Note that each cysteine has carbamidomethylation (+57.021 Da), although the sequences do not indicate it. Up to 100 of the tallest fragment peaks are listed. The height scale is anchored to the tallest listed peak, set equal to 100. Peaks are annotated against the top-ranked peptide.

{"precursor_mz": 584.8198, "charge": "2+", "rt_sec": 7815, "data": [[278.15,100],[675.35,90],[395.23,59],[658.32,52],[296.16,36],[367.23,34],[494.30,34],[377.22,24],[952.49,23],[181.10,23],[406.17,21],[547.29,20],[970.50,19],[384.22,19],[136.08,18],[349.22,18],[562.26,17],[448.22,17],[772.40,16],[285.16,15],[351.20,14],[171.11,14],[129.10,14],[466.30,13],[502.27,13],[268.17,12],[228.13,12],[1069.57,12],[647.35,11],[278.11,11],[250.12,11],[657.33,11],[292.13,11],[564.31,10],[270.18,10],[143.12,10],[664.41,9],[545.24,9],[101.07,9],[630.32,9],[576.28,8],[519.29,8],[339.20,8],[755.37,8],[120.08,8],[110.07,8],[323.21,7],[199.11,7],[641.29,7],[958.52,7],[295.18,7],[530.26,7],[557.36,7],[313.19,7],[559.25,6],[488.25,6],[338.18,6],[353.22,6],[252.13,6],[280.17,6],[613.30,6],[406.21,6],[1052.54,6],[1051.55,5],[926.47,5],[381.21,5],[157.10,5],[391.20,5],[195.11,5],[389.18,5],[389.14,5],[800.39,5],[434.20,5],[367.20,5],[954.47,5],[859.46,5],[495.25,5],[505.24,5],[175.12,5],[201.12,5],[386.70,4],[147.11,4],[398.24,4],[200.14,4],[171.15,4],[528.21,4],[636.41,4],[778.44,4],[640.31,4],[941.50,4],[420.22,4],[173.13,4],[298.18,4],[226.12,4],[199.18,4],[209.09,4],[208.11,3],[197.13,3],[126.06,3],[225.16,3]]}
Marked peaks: 147.11 y1 | 448.22 y3 | 562.26 y4 | 675.35 y5 | 338.18 y5²⁺ | 201.12 b2 | 298.18 b3 | 395.23 b4 | 494.30 b5 | 129.10 y1-H2O | 545.24 y4-NH3 | 657.33 y5-H2O | 658.32 y5-NH3 | 280.17 b3-H2O | 377.22 b4-H2O | 173.13 a2 | 270.18 a3 | 367.23 a4 | 466.30 a5
Proposed peptides:
1. TVPPVLNDWK, probability 0.99
Mods: none; Calculated mass: 1167.6288 Da; Precursor mass error: -3.2 ppm; Bond coverage: 7 of 9; Peptide ends: one end was not made by the enzyme; Order not shown by the fragments: T1-V2, D8-W9

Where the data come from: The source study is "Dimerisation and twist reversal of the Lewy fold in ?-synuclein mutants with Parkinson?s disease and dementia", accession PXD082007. Taxon: Homo sapiens. Recorded for this sample: material: brain; extract: sarkosyl-insoluble fraction; clinical group: Parkinson's disease; method: label-free LC-MS/MS, Q Exactive Plus. Proteolysis was carried out with trypsin. Frag. method: HCD.